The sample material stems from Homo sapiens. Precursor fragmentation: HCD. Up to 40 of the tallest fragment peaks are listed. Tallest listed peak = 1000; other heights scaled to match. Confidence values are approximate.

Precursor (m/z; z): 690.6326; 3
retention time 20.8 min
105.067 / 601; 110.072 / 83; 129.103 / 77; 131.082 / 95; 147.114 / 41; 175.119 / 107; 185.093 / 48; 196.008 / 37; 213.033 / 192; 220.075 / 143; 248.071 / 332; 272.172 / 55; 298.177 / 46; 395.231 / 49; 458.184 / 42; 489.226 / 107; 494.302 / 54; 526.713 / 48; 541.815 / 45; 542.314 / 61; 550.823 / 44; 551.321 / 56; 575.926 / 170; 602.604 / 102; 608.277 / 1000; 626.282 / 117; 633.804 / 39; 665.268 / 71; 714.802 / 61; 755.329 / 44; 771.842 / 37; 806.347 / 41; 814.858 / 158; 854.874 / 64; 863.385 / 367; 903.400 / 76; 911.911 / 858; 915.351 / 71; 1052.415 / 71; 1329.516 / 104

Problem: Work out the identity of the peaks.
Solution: {"y1": 175.119, "y2": 272.172, "y4": 489.226, "y5": 626.282, "y6": 755.329, "y7": 915.351, "y7^2": 458.184, "y8": 1052.415, "y8^2": 526.713, "y10": 1329.516, "y10^2": 665.268, "y11^2": 714.802, "y13^2": 814.858, "y14^2": 863.385, "y14^3": 575.926, "y15^2": 911.911, "y15^3": 608.277, "b2": 248.071, "y13-NH3^2": 806.347, "y14-NH3^2": 854.874, "y15-NH3^2": 903.400, "a2": 220.075, "internal PS": 185.093, "internal PSL": 298.177, "internal PPSL": 395.231, "internal PPSLV": 494.302, "H immonium": 110.072}

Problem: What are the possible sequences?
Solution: SC(+57.02)PPSLVYNHC(+57.02)EHGC(+57.02)PR (prob. 0.99)